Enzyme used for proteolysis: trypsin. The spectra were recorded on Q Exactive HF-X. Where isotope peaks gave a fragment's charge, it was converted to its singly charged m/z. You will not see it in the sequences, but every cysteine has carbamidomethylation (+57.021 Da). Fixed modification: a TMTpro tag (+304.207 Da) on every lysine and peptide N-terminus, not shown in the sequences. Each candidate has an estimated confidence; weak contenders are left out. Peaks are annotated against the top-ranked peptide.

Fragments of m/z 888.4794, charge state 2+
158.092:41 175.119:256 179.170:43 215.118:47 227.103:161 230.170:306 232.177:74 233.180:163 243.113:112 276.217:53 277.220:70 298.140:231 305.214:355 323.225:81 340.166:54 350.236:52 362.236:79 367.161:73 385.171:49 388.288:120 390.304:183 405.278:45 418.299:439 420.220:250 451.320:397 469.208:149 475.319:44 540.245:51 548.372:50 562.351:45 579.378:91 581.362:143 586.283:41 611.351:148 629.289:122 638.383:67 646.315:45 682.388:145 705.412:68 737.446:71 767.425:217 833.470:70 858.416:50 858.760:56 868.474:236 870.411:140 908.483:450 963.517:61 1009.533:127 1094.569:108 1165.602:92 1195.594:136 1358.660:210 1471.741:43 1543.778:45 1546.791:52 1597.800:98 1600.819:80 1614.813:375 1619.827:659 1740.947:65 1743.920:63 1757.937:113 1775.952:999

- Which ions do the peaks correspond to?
  precursor (1775.952), y5 (908.483), b1 (418.299), y1 (451.320), cleaved tag (305.214), b5 (868.474), internal PEA (298.140), b4 (767.425), y9 (1358.660), a1 (390.304), y2 (611.351), y3 (682.388), b2 (581.362), y8 (1195.594), y6 (1009.533), b7 (1094.569), b8 (1165.602), b3 (638.383), internal GETP (385.171)

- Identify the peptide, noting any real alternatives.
  1. IYGETPEACK 0.99

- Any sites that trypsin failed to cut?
  Missed sites: 0.

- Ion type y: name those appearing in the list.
  y1, y2, y3, y5, y6, y8 and y9.